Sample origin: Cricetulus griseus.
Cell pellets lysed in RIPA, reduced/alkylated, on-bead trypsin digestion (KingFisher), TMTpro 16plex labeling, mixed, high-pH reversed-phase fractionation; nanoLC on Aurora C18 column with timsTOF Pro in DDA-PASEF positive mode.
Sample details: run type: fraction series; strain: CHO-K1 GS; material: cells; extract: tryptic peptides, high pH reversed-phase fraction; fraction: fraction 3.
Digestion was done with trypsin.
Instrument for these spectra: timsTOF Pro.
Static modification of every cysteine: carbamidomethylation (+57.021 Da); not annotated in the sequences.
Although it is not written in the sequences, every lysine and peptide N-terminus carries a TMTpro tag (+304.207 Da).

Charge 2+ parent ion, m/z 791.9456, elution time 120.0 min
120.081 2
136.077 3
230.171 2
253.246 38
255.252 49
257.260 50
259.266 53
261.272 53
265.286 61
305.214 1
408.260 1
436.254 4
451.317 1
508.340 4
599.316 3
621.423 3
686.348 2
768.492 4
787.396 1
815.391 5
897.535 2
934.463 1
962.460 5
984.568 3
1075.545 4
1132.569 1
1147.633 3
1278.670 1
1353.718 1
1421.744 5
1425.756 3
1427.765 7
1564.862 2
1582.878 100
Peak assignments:
451.317,y(1)+
508.340,y(2)+
621.423,y(3)+
768.492,y(4)+
897.535,y(5)+
984.568,y(6)+
1147.633,y(7)+
436.254,b(1)+
599.316,b(2)+
686.348,b(3)+
815.391,b(4)+
962.460,b(5)+
1075.545,b(6)+
1132.569,b(7)+
408.260,a(1)+
787.396,a(4)+
934.463,a(5)+
1582.878,prec+
120.081,imm F
136.077,imm Y
305.214,cleaved tag
Candidate: MYSEFLGK
Posterior probability: 90%
Formula: C61[13C]14H117N11[15N]4O19S
Mass error: +2.8 ppm
Share of listed intensity explained: 32%
Bond coverage: 7 of 7
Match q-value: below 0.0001
Residues the ladder does not order: none